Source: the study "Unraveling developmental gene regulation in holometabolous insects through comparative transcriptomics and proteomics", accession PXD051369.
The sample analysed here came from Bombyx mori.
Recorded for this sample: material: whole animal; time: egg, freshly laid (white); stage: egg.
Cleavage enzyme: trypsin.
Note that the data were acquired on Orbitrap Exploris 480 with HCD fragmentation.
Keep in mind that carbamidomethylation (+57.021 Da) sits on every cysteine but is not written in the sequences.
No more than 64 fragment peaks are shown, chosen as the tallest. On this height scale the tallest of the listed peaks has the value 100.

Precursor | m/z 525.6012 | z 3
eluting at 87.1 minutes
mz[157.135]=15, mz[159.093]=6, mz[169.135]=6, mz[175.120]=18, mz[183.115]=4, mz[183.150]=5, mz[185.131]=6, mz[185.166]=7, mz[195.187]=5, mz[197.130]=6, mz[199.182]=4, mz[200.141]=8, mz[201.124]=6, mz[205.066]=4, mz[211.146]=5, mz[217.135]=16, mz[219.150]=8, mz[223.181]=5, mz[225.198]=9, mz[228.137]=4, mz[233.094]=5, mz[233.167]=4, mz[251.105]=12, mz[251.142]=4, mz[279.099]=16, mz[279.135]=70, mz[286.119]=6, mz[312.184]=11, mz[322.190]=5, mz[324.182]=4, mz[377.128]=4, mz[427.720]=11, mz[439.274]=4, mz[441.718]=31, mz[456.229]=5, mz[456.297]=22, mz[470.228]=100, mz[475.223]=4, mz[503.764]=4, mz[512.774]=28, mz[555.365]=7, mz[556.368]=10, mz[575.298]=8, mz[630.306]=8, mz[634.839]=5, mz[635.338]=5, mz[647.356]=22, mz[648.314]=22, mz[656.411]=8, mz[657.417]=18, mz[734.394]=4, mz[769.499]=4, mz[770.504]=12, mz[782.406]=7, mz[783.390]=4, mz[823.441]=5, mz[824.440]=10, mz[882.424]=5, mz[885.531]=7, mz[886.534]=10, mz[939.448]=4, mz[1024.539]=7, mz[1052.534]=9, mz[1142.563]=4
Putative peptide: RYSGPSPHGLPFPY
Estimated probability: 80%
Competing matches: nothing close
Precursor neutral mass: 1573.782 Da
What each peak is: 279.135 -> y2, 441.718 -> b8²⁺, 470.228 -> b9²⁺, 575.298 -> b11²⁺, 630.306 -> b6-H2O, 648.314 -> b6, 882.424 -> b8, 939.448 -> b9, 1024.539 -> a10, 1052.534 -> b10